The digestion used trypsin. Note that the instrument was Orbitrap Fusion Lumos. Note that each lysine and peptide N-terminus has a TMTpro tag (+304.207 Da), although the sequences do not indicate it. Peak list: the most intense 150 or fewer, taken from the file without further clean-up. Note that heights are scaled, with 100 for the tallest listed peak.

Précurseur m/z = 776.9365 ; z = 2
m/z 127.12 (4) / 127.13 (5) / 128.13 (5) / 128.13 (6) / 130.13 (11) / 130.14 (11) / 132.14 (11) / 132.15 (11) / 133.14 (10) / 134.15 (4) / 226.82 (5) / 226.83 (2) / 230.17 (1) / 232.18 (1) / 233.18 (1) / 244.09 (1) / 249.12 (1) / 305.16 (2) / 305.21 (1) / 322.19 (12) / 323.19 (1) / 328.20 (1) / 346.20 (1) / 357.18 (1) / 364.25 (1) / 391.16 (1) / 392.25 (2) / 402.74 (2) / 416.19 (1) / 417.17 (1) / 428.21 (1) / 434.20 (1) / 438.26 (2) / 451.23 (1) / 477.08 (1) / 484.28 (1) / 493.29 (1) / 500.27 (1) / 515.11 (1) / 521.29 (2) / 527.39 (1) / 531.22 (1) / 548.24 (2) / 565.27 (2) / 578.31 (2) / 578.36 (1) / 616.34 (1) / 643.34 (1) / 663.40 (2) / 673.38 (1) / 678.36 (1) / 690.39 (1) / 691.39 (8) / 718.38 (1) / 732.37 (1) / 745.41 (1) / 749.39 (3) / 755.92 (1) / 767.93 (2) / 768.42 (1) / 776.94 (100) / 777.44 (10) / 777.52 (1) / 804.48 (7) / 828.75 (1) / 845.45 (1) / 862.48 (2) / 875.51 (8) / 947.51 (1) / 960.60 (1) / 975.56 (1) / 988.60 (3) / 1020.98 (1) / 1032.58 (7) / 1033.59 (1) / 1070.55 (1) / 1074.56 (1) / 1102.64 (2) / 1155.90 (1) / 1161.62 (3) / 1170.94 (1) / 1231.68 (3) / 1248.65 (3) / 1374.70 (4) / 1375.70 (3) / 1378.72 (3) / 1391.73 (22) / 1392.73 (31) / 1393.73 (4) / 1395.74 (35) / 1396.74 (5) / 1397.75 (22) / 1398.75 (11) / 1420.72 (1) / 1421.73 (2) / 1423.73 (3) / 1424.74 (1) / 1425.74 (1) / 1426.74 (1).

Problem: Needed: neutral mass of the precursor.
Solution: First m/z − 1.00728, then × 2: 1551.858 Da.

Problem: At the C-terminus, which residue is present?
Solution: Arginine (R).

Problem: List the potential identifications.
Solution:
1. SEGLIAINEFR, 0.99

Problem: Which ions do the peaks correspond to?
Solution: 127.12 [reporter ion] | 127.13 [reporter ion] | 128.13 [reporter ion] | 128.13 [reporter ion] | 130.13 [reporter ion] | 130.14 [reporter ion] | 132.14 [reporter ion] | 132.15 [reporter ion] | 133.14 [reporter ion] | 134.15 [reporter ion] | 305.16 [y_2-NH3] | 305.21 [cleaved tag] | 322.19 [y_2] | 323.19 [y_2 M+1] | 357.18 [internal INE] | 364.25 [a_1] | 391.16 [internal NEF] | 392.25 [b_1] | 428.21 [internal AINE] | 434.20 [y_3-NH3] | 451.23 [y_3] | 493.29 [a_2] | 521.29 [b_2] | 548.24 [y_4-NH3] | 565.27 [y_4] | 578.31 [b_3] | 663.40 [a_4] | 673.38 [b_4-H2O] | 678.36 [y_5] | 691.39 [b_4] | 732.37 [y_6-NH3] | 749.39 [y_6] | 767.93 [precursor-H2O^2] | 768.42 [precursor-H2O^2 M+1] | 776.94 [precursor^2] | 777.44 [precursor^2 M+1] | 804.48 [b_5] | 845.45 [y_7-NH3] | 862.48 [y_7] | 875.51 [b_6] | 960.60 [a_7] | 975.56 [y_8] | 988.60 [b_7] | 1032.58 [y_9] | 1033.59 [y_9 M+1] | 1102.64 [b_8] | 1161.62 [y_10] | 1231.68 [b_9]